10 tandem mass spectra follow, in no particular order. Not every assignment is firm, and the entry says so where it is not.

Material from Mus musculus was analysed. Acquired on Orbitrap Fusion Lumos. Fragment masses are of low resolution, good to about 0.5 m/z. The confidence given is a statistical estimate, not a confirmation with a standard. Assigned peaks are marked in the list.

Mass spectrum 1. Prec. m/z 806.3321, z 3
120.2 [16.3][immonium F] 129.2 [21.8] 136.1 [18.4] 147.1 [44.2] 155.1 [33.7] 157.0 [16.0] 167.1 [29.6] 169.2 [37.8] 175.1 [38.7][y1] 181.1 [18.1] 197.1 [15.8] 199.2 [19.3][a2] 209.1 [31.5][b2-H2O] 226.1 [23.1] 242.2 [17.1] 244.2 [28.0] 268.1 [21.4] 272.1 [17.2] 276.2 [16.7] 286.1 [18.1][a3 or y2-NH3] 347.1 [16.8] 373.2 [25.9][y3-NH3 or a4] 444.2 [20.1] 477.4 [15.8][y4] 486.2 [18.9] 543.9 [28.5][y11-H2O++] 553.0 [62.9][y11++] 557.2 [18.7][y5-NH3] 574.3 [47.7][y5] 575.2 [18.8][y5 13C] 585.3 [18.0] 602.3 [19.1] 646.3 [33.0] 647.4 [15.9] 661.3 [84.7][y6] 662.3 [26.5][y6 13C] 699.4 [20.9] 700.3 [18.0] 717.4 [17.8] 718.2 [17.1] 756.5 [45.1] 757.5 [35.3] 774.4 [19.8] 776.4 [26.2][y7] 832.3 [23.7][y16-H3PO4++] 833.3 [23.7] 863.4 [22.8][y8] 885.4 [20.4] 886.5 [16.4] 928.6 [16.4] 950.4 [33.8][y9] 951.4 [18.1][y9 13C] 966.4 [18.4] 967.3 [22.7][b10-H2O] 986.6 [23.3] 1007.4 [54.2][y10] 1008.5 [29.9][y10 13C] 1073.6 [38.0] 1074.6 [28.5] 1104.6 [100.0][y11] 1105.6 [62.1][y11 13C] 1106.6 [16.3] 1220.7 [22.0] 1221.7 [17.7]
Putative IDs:
#1 EPSSPGTDDVFT(+79.97)PGSSDSPSSQR (prob. 40%)
#2 EPSS(+79.97)PGTDDVFTPGSSDSPSSQR (prob. 40%)
#3 EPS(+79.97)SPGTDDVFTPGSSDSPSSQR (prob. 15%)
Source protein: Sodium/hydrogen exchanger 1 (Slc9a1, Q61165)
Species: Mus musculus
Measured neutral mass: 2415.974 Da

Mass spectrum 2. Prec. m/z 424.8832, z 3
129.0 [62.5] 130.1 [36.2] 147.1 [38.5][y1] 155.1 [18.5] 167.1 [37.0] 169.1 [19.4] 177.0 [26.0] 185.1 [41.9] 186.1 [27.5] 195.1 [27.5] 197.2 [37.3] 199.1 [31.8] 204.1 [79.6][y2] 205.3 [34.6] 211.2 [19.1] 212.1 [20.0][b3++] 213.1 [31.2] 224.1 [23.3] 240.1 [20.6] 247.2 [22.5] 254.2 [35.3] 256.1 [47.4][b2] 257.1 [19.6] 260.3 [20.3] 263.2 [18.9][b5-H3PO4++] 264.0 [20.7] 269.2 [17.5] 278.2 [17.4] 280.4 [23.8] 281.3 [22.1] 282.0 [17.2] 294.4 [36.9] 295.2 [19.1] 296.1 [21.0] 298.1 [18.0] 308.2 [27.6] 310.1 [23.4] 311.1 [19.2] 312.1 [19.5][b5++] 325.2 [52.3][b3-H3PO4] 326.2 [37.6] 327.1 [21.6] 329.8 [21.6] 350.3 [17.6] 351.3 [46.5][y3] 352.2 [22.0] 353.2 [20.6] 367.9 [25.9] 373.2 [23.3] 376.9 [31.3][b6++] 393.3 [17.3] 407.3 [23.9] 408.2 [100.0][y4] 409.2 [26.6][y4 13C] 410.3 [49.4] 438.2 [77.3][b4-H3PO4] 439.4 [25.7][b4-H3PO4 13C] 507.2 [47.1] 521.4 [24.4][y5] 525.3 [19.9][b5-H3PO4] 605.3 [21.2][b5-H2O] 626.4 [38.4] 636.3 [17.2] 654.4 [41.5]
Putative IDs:
#1 RVS(+79.97)LSEIGFGK (prob. 70%)
#2 RVSLS(+79.97)EIGFGK (prob. 25%)
Source protein: Cyclin-dependent kinase 16 (Cdk16, Q04735)
Species: Mus musculus
Measured neutral mass: 1271.628 Da

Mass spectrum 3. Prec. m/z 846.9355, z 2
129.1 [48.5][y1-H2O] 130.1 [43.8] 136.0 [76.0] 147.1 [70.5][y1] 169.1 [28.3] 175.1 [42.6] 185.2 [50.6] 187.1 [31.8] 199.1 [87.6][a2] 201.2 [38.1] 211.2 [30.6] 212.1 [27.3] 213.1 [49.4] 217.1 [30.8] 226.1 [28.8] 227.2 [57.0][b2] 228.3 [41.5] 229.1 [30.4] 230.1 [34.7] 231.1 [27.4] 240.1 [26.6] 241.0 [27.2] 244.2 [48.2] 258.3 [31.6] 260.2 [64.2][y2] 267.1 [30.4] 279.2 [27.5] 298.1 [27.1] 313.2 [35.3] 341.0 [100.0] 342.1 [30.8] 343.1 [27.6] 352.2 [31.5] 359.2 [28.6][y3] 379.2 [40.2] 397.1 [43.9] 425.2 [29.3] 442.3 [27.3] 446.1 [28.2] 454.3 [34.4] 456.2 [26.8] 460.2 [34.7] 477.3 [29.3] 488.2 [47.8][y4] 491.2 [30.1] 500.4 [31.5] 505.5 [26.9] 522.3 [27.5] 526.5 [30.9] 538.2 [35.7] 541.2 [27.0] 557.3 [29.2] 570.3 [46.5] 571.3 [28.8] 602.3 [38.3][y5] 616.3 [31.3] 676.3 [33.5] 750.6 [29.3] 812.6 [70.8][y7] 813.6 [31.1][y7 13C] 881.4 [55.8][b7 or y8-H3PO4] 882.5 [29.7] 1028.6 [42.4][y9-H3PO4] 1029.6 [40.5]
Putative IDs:
#1 ILPDQFS(+79.97)PLNEVLK (prob. 99%)
PTMs: phosphorylation on S7
Precursor error: +1.7 ppm
Explained intensity: 26%
Bond coverage: 7 of 13
Source protein: DmX-like protein 1 (Dmxl1, Q6PNC0)
Species: Mus musculus
Measured neutral mass: 1691.856 Da

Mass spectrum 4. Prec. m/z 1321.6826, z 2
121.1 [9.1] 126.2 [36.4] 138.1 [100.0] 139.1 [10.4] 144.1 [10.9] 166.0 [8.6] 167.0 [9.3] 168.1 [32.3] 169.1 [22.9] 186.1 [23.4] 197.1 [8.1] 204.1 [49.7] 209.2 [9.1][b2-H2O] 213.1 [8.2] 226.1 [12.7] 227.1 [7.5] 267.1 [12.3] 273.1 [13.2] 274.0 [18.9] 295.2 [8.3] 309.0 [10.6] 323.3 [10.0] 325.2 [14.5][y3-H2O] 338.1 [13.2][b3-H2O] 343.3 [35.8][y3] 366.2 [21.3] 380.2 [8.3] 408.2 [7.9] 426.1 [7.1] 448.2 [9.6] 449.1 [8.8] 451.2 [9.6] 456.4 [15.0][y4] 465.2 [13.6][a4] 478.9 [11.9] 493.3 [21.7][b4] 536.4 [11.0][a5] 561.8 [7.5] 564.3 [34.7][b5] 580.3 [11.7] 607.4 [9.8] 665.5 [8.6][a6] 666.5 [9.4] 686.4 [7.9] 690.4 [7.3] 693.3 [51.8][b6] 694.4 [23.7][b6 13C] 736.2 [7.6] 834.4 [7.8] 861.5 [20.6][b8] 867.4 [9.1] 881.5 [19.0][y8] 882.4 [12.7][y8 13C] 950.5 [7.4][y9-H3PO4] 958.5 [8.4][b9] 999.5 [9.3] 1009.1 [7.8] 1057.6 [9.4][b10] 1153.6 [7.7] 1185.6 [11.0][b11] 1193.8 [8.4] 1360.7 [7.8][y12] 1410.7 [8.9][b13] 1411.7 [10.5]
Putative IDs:
#1 LLEHAEPAPVQPQPSS(+79.97)PQTVLPVK (prob. 60%)
#2 LLEHAEPAPVQPQPS(+79.97)SPQTVLPVK (prob. 30%)
#3 LLEHAEPAPVQPQPSSPQT(+79.97)VLPVK (prob. 5%)
Source protein: Ubiquitin-protein ligase E3B (Ube3b, Q9ES34)
Species: Mus musculus
Measured neutral mass: 2641.351 Da

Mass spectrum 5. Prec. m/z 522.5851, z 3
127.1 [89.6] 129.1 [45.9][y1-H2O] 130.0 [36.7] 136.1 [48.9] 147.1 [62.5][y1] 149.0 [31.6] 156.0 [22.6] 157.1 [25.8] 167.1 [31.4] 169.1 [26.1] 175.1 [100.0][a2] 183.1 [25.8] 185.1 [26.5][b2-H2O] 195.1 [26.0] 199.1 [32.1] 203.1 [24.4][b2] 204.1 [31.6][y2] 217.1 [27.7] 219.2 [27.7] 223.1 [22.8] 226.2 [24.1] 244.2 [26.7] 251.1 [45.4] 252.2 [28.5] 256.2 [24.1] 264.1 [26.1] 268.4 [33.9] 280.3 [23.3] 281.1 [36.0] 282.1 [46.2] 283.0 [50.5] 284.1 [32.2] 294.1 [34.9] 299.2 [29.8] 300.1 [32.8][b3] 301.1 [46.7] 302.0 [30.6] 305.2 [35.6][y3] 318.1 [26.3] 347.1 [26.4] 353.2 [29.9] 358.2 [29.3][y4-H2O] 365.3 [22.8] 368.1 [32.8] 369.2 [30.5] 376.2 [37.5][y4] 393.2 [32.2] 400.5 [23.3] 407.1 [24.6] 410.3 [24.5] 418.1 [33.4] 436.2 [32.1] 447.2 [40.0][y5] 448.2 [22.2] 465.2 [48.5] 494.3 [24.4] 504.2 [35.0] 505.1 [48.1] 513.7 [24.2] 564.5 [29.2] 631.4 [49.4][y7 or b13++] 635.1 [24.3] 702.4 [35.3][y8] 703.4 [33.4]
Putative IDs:
#1 AMPSNS(+79.97)PVAALAATGK (prob. 95%)
#2 AMPS(+79.97)NSPVAALAATGK (prob. 5%)
PTMs: phosphorylation on S6
Precursor error: +0.9 ppm
Explained intensity: 25%
Bond coverage: 8 of 15
Source protein: Vesicle-associated membrane protein-associated protein B (Vapb, Q9QY76)
Species: Mus musculus
Measured neutral mass: 1564.733 Da

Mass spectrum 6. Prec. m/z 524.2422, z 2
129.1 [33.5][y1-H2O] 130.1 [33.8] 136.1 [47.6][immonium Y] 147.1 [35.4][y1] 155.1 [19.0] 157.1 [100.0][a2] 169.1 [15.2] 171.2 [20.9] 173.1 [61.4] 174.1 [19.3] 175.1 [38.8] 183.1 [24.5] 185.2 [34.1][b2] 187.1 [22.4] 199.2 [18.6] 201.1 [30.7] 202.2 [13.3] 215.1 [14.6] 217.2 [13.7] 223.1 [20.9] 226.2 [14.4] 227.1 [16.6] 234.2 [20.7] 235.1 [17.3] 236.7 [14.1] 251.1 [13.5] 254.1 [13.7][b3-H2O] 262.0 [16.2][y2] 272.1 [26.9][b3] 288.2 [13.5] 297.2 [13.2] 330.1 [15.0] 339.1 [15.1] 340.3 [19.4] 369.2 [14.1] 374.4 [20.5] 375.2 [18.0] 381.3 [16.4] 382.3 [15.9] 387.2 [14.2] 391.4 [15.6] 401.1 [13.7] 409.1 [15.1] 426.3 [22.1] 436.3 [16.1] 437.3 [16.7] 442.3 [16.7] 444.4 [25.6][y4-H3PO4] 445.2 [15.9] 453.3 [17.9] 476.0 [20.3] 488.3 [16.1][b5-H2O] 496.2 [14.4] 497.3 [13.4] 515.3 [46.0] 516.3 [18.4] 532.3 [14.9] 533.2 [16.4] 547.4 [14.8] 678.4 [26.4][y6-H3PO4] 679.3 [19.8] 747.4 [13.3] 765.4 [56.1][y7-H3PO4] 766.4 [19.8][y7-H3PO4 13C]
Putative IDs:
#1 ALSYAS(+79.97)LDK (prob. 65%)
#2 ALS(+79.97)YASLDK (prob. 30%)
Source protein: Rapamycin-insensitive companion of mTOR (Rictor, Q6QI06)
Species: Mus musculus
Measured neutral mass: 1046.470 Da

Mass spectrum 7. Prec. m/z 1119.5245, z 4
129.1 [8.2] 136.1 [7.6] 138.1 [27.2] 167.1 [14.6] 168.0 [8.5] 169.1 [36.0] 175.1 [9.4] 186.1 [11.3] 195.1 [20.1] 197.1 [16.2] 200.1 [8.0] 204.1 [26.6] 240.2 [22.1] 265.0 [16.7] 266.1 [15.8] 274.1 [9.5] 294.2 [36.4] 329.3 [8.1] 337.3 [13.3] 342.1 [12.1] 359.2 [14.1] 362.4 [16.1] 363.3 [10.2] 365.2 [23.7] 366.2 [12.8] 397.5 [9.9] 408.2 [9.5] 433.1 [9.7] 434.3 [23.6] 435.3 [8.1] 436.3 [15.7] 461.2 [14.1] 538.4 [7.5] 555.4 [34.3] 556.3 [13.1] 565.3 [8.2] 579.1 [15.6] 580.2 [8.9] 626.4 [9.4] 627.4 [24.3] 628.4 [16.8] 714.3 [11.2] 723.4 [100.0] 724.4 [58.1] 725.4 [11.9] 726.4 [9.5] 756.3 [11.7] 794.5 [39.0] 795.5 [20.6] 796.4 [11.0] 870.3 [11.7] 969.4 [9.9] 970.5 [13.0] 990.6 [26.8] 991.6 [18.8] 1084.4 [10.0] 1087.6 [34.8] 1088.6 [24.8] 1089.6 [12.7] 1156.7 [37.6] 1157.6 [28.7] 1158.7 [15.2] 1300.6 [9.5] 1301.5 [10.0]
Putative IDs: no peptide assigned
Measured neutral mass: 4474.069 Da

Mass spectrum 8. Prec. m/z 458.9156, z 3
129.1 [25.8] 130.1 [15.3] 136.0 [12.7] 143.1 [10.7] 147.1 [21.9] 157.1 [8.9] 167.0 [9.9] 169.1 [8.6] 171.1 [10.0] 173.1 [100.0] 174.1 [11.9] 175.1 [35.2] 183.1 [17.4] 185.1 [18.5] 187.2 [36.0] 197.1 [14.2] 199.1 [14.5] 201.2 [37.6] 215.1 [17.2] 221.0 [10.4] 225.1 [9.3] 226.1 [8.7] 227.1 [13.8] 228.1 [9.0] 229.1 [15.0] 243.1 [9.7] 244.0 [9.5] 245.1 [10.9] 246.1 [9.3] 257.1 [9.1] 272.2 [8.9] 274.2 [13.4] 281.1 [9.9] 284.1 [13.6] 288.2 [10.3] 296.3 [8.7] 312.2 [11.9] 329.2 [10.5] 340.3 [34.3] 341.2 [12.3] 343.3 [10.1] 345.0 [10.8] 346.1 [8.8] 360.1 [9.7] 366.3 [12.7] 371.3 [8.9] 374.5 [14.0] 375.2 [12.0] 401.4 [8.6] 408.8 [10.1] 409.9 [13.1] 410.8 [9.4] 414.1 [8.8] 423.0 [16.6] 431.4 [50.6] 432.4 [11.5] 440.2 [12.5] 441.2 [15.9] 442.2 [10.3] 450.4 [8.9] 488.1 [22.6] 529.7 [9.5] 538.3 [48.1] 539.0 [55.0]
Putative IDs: unidentified
Measured neutral mass: 1373.725 Da

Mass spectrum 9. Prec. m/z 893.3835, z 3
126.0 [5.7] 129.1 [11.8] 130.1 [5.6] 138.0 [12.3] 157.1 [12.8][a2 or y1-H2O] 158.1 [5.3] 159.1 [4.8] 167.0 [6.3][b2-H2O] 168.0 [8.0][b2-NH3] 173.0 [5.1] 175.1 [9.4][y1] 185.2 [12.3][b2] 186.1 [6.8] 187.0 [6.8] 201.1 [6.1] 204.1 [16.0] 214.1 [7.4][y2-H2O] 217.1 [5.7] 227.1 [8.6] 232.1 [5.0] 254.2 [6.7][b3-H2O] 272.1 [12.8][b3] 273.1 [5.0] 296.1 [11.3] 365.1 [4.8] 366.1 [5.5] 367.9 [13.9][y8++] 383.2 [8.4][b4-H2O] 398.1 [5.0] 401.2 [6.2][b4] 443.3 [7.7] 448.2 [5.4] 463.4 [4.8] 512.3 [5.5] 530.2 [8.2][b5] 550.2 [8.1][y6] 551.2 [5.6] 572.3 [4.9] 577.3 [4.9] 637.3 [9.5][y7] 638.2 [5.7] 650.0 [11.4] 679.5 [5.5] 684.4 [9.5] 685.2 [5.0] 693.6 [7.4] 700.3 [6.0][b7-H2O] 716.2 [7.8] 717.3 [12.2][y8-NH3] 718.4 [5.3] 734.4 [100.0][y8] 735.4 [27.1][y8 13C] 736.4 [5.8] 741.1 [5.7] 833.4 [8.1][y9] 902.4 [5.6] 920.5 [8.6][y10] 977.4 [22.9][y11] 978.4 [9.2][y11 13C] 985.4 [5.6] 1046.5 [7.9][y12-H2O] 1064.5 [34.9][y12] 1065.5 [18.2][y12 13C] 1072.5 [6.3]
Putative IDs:
#1 SPSEESTTTTS(+79.97)PESISGSVPSSGSSGR (prob. 35%)
#2 SPSEESTT(+79.97)TTSPESISGSVPSSGSSGR (prob. 15%)
#3 SPSEESTTT(+79.97)TSPESISGSVPSSGSSGR (prob. 15%)
#4 SPSEESTTTTSPES(+79.97)ISGSVPSSGSSGR (prob. 10%)
Measured neutral mass: 2677.129 Da

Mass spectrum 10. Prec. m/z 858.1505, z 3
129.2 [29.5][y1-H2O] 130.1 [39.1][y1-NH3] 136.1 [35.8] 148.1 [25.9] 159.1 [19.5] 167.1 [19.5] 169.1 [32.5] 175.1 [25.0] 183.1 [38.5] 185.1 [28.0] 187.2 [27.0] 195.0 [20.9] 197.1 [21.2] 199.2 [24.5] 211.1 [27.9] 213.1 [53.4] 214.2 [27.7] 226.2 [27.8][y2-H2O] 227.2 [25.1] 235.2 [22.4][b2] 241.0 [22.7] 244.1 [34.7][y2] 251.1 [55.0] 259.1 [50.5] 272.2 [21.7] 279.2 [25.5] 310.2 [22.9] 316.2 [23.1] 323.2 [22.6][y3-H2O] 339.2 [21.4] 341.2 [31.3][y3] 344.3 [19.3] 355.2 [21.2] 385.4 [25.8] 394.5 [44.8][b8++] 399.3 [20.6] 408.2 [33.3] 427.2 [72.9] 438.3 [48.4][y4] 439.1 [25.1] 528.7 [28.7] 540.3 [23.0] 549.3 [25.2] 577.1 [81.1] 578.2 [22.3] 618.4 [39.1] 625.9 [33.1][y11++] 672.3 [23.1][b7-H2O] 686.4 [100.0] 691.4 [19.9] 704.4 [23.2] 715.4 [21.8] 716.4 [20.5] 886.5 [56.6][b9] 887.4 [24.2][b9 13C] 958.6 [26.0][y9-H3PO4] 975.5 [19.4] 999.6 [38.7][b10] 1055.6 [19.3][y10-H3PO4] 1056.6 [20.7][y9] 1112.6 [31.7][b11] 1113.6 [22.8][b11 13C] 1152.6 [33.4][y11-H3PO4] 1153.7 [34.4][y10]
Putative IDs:
#1 HPPSLGTPVLLPLPPPQLLS(+79.97)PPPK (prob. 99%)
PTMs: phosphorylation on S20
Precursor error: +2.6 ppm
Explained intensity: 33%
Bond coverage: 11 of 23
Source protein: Protein capicua homolog (Cic, Q924A2)
Species: Mus musculus
Measured neutral mass: 2571.430 Da